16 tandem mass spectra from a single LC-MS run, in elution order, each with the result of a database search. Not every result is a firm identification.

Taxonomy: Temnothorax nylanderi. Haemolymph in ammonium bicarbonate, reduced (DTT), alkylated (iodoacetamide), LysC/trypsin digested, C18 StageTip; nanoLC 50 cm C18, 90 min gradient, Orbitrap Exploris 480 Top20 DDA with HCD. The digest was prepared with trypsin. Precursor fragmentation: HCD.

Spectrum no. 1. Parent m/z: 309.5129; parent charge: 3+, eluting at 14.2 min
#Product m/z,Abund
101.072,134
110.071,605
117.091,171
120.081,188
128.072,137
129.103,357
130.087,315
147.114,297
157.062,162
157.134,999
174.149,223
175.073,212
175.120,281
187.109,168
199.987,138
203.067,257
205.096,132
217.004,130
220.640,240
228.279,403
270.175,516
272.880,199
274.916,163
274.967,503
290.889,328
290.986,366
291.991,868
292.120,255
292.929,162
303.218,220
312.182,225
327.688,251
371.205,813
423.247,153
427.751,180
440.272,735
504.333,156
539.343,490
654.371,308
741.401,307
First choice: ALSDVHRK with an M+1 precursor
Match confidence: secure, 99%
Peak annotations: a2 157.134, y6++ 371.205, y3 440.272, imm(H) 110.071, y4++ 270.175, y4 539.343, y1-H2O 129.103, y1-NH3 130.087, y5 654.371, y6 741.401, y1 147.114, internal SD 203.067, y5++ 327.688, y3++ 220.640, y2 303.218, internal SD-CO 175.073, y7++ 427.751, y3-NH3 423.247

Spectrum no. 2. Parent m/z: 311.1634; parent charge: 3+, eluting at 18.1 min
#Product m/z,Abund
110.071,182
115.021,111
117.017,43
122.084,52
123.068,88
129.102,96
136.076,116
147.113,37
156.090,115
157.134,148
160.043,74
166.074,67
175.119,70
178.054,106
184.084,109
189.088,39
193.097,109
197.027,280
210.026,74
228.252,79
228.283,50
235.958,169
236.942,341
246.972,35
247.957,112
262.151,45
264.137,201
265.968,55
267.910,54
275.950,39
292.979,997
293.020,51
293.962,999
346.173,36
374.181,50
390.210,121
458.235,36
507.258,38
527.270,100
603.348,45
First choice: ALGYHQSR
Match confidence: secure, 99%
Peak annotations: y4++ 264.137, imm(H) 110.071, a2 157.134, y3 390.210, imm(Y) 136.076, y4 527.270, y2-NH3++ 123.068, y1 175.119, y6++ 374.181, y2 262.151

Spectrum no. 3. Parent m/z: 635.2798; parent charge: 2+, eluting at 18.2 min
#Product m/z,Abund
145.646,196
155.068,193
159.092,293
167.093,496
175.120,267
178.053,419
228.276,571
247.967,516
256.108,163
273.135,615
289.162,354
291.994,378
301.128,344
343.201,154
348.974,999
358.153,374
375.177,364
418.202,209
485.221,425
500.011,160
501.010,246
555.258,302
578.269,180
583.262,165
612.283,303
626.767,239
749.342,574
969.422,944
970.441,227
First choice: NWGYHH[Carbamidomethyl]ENR
Match confidence: uncertain, 50%
Other contenders: NWGYH[Carbamidomethyl]HENR (outside chance, 25%)
The peaks do not settle the modification site.
Peak annotations, taking the likeliest candidate: y7 969.422, a2 273.135, y5 749.342, y7++ 485.221, b3 358.153, y5++ 375.177, y2 289.162, b2 301.128, y4 612.283, imm(W) 159.092, y1 175.120, p-NH3++ 626.767, y3 418.202

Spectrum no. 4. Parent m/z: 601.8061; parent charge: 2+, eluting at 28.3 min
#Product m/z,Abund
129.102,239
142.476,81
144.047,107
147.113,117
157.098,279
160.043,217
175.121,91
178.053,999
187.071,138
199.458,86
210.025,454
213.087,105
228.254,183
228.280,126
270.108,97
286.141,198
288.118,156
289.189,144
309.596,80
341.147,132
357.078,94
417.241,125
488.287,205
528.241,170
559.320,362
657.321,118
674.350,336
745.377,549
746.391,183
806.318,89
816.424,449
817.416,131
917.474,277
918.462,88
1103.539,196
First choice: IGDTAADAAQAAK
Match confidence: favoured, 75%
Peak annotations: y8 745.377, y9 816.424, y6 559.320, y7 674.350, y10 917.474, y1-H2O 129.102, y5 488.287, b3 286.141, internal DTA 288.118, y3 289.189, y4 417.241, y7-NH3 657.321, y1 147.113, internal DTA-H2O 270.108

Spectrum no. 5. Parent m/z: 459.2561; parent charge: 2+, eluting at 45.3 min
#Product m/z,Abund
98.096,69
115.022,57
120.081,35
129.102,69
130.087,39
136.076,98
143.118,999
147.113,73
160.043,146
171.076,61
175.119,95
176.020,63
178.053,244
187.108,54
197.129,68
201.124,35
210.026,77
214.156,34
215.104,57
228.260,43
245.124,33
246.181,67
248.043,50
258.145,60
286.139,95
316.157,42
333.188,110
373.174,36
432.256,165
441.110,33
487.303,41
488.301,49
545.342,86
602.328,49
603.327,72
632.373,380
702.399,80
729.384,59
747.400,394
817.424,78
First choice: [Carbamidomethyl]-LDSLVASR
Match confidence: probable, 85%
Peak annotations: a1 143.118, y7 747.400, y6 632.373, y4 432.256, y3 333.188, b2 286.139, y1 175.119, y5 545.342, a2 258.145, y7-H2O 729.384, b3 373.174, internal SL 201.124, y2-NH3 245.124

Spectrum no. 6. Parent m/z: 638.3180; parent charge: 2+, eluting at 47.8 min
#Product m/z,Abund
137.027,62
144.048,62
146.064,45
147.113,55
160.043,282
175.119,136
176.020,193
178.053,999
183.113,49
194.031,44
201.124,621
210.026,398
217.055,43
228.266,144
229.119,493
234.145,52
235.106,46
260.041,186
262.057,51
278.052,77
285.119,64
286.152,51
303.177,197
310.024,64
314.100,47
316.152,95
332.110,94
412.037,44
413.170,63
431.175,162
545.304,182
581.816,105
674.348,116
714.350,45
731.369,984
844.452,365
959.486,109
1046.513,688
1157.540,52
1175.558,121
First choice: VESDIGEIEQR with an M+1 precursor
Match confidence: secure, 99%
Peak annotations: y6 731.369, y9 1046.513, a2 201.124, b2 229.119, y7 844.452, y2 303.177, y4 545.304, b4 431.175, y1 175.119, y10 1175.558, y5 674.348, y8 959.486, b3 316.152, internal ESD 332.110, b4-H2O 413.170, y10-H2O 1157.540, y2-NH3 286.152, internal ESD-H2O 314.100

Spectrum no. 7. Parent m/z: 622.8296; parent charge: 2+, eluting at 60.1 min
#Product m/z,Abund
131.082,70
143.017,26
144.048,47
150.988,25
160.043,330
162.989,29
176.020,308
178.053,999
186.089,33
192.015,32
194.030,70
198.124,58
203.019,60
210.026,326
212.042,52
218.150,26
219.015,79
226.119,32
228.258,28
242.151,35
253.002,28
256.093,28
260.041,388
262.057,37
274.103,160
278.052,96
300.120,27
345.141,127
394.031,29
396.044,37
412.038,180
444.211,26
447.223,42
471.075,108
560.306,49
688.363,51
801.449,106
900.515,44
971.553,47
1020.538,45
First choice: [Carbamidomethyl]-TDAVLQLNDAK
Match confidence: uncertain, 60%
Other contenders: TD[Carbamidomethyl]AVLQLNDAK (outside chance, 10%)
The peaks do not settle the modification site.
Peak annotations, taking the likeliest candidate: b2 274.103, b3 345.141, y7 801.449, a1 131.082, y6 688.363, y5 560.306, y9 971.553, y8 900.515, y4 447.223, b2-H2O 256.093, b4 444.211, y2 218.150

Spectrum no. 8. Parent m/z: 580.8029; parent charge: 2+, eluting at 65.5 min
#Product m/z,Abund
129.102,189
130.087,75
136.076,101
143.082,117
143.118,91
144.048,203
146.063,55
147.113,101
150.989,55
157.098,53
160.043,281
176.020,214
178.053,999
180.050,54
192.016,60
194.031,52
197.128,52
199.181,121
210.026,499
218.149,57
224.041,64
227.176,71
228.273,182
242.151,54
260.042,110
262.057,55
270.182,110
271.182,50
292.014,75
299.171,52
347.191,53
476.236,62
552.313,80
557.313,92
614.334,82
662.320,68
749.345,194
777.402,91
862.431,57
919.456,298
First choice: AAVGLSWEEAK
Match confidence: secure, 99%
Peak annotations: y8 919.456, y6 749.345, y1-H2O 129.102, b2 143.082, internal VGL 270.182, y1 147.113, y1-NH3 130.087, y5 662.320, y4 476.236, y7 862.431, y2 218.149, b3 242.151, y3 347.191, b4 299.171

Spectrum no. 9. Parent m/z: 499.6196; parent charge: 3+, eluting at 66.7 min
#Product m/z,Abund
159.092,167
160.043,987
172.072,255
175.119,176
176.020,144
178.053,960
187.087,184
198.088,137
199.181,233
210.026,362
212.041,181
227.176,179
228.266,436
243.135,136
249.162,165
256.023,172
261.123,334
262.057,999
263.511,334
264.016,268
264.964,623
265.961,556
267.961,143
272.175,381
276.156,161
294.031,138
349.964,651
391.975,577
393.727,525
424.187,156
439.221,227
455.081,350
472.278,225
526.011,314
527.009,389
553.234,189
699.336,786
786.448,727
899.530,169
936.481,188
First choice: GNAELILPSE[Carbamidomethyl]KLR
Match confidence: outside chance, 25%
Other contenders: GNAELILPSEK[Carbamidomethyl]LR (outside chance, 15%)
The peaks do not settle the modification site.
Peak annotations, taking the likeliest candidate: y6 786.448, y6++ 393.727, b2 172.072, y1 175.119, y7 899.530

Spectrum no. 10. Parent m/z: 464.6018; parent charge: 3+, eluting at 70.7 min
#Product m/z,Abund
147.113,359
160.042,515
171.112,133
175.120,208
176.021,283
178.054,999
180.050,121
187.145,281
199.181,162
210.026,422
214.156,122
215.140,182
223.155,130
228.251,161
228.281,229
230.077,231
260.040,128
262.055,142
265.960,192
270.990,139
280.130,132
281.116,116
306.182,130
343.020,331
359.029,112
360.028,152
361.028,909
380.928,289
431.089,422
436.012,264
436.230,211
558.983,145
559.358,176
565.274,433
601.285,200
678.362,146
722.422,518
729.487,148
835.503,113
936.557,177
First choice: NDILTIYQK[Carbamidomethyl]VK
Match confidence: favoured, 70%
Peak annotations: y5 722.422, y1 147.113, b2 230.077, y7 936.557, y4 559.358, y6 835.503

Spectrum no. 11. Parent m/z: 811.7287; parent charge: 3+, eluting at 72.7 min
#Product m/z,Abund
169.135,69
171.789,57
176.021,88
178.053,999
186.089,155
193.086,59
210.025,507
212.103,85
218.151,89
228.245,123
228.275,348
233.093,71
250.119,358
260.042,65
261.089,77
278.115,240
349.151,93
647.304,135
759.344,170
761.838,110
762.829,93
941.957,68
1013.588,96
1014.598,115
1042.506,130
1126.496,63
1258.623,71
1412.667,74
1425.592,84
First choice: NYATTIDQLHQQASTLGEQDAK with an M+1 precursor
Match confidence: uncertain, 60%
Peak annotations: a2 250.119, b2 278.115, y6 647.304, y19++ 1042.506, b3 349.151, y2 218.151, b2-NH3 261.089, y13 1412.667

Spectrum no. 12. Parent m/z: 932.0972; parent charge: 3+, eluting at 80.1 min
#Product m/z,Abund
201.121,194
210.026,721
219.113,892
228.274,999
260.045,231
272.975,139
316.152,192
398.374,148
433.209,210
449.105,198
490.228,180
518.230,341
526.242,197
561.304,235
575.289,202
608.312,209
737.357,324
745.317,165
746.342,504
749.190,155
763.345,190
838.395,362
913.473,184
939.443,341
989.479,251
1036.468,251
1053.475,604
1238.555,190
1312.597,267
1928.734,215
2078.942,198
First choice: FAVDAATDKYDDLSDLNTTEM[Oxidation]NSIK with an M+1 precursor
Match confidence: probable, 90%
Peak annotations: b2 219.113, y9 1053.475, y7 838.395, y8 939.443, y6 737.357, y9-NH3 1036.468, b4 433.209, y5 608.312, b6 575.289, internal DLS 316.152, y22++ 1238.555

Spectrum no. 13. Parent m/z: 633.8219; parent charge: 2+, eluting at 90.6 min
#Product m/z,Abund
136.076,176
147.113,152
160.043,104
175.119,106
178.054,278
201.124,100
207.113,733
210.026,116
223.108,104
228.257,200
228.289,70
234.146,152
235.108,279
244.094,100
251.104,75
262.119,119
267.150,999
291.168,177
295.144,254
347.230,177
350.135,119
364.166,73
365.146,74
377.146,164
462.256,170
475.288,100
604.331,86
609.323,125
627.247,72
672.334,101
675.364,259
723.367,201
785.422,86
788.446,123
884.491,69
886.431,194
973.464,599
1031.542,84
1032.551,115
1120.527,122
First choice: SFDQLAEALSGK with an M+1 precursor
Match confidence: secure, 99%
Peak annotations: a2 207.113, b2 235.108, y7 675.364, y3 291.168, y1 147.113, y8 788.446, b3 350.135, y10 isotope 1032.551, y5 475.288, y6 604.331, y10 1031.542

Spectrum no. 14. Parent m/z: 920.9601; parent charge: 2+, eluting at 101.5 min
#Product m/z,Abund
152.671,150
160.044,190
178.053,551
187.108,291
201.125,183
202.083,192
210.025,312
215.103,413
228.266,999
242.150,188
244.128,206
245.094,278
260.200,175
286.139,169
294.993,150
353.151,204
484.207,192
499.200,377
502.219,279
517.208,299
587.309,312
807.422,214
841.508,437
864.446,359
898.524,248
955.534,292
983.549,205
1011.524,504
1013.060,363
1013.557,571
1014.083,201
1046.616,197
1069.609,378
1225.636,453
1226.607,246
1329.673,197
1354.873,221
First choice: VDATDIDVFGASNFQIK with an M+1 precursor
Match confidence: secure, 99%
Peak annotations: y9 1011.524, y11 1225.636, b2 215.103, y8 864.446, a2 187.108, b5 502.219, y7 807.422, b5-H2O 484.207, y2 260.200, b3 286.139

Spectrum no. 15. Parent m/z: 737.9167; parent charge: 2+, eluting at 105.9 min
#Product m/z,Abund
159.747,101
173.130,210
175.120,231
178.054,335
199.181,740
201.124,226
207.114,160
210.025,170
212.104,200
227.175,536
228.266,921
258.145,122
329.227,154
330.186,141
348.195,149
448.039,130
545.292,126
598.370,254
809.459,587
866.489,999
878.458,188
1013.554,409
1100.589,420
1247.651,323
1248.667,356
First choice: LLFSFGPNPNVLR with an M+1 precursor
Match confidence: secure, 99%
Peak annotations: y8 866.489, a2 199.181, y7 809.459, b2 227.175, y10 1100.589, y9 1013.554, y11 1247.651, y5 598.370, y1 175.120, internal PN 212.104, y6-NH3++ 348.195

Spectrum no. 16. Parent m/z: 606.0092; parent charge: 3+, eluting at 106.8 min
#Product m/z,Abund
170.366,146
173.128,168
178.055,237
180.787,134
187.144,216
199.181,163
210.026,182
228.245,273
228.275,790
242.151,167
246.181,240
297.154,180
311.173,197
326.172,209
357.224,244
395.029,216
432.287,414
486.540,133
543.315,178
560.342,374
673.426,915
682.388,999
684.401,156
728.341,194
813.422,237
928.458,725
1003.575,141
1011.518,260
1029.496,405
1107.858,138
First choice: SLRPLDMDTIIQSVVK with an M+1 precursor
Match confidence: secure, 99%
Peak annotations: b6 682.388, y6 673.426, b8 928.458, y4 432.287, b9 1029.496, y5 560.342, b3 357.224, y2 246.181, b7 813.422, internal PLD 326.172, y5-NH3 543.315, y3++ 173.128, internal IQ 242.151